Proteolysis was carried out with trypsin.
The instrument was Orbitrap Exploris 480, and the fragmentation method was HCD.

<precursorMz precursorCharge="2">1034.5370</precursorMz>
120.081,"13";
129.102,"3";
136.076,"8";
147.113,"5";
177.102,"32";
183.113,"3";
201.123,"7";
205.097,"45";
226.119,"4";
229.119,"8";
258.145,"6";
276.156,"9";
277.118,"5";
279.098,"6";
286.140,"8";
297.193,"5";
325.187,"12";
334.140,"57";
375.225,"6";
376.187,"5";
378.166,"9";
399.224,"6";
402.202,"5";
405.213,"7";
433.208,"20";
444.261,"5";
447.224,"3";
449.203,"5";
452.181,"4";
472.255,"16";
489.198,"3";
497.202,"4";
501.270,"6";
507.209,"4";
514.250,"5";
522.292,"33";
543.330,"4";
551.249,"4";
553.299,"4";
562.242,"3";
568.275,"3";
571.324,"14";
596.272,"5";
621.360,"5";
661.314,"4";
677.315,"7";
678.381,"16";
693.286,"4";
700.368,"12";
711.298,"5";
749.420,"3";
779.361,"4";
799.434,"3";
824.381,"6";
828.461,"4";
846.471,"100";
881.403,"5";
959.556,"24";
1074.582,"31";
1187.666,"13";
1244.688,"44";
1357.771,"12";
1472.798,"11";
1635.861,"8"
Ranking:
1. GFEVYDLGIDIPAGVFVEK (confidence 99%)
Modified residues: none; Chemical formula: C98H146N20O29; Precursor mass error: +1.4 ppm; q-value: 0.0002; Precursor neutral mass: 2067.059 Da; Peptide ends: one end was not made by the enzyme; Residues whose order the peaks leave open: G1-F2
Ions assigned: 147.113 y1, 276.156 y2, 375.225 y3, 522.292 y4, 621.360 y5, 678.381 y6, 749.420 y7, 846.471 y8, 959.556 y9, 1074.582 y10, 1187.666 y11, 1244.688 y12, 1357.771 y13, 1472.798 y14, 1635.861 y15, 205.097 b2, 334.140 b3, 433.208 b4, 596.272 b5, 711.298 b6, 824.381 b7, 881.403 b8, 129.102 y1-H2O, 258.145 y2-H2O, 828.461 y8-H2O, 693.286 b6-H2O, 177.102 a2, 405.213 a4, 568.275 a5, 201.123 internal EV-CO, 226.119 internal PAG, 229.119 internal EV, 277.118 internal FE, 279.098 internal YD, 286.140 internal DLG, 325.187 internal PAGV, 376.187 internal FEV, 378.166 internal VYD, 399.224 internal DLGI, 449.203 internal YDLG, 472.255 internal PAGVF, 507.209 internal EVYD, 571.324 internal PAGVFV, 120.081 imm(F), 136.076 imm(Y)